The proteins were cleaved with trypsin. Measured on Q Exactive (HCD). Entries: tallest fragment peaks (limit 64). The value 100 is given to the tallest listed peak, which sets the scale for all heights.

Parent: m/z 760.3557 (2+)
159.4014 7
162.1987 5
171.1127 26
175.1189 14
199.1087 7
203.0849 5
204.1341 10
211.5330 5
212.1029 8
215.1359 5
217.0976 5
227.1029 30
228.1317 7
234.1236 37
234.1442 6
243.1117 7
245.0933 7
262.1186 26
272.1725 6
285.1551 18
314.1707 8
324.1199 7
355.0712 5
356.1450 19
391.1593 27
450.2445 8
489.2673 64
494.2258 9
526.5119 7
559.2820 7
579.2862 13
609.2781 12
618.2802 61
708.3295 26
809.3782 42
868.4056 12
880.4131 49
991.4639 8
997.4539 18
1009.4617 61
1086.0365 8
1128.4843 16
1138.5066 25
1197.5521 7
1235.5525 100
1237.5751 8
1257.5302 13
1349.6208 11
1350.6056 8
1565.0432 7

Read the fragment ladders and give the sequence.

Precursor m/z = 760.3557, charge = 2+, neutral mass = 1518.697 Da.

y ions in order from the C-terminus, measured from water plus a proton (19.018):
y1 175.1189: +156.1011 = R
y3 450.2445: +275.1256 = possibly F + Q, or K + M(+15.99) (order not shown)
y4 579.2862: +129.0417 = E
y5 708.3295: +129.0433 = E
y6 809.3782: +101.0487 = T
y7 880.4131: +71.0349 = A
y8 1009.4617: +129.0486 = E
y9 1138.5066: +129.0449 = E
y10 1235.5525: +97.0459 = P
Subtracting the last y ion from MH+: 284.15 = possibly Q + R (order not shown)

b series from the N-terminal end, starting value H+ (1.007):
b2 171.1127: +170.1054 = possibly A + V, or G + L/I (order not shown)
b3 285.1551: +114.0424 = N

Together the steps give <170.1054>NPEEATEE<275.1256>R, with each open stretch written as its mass.

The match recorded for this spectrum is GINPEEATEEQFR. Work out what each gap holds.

The gap of 170.1054 is GI, calculated 170.106.
The gap of 275.1256 is QF, calculated 275.127.
Total: 1518.695 Da calculated, 1518.697 Da from the precursor.

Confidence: 99%
Ion assignments:
- b2, 171.11
- y1, 175.12
- PE-CO internal, 199.11
- NP internal, 212.10
- PE internal, 227.10
- b3, 285.16
- PEE internal, 356.15
- y3, 450.24
- b5-NH3, 494.23
- y4, 579.29
- y10-H2O^2+, 609.28
- y10^2+, 618.28
- y5, 708.33
- y6, 809.38
- y7, 880.41
- y8, 1009.46
- y9, 1138.51
- y10, 1235.55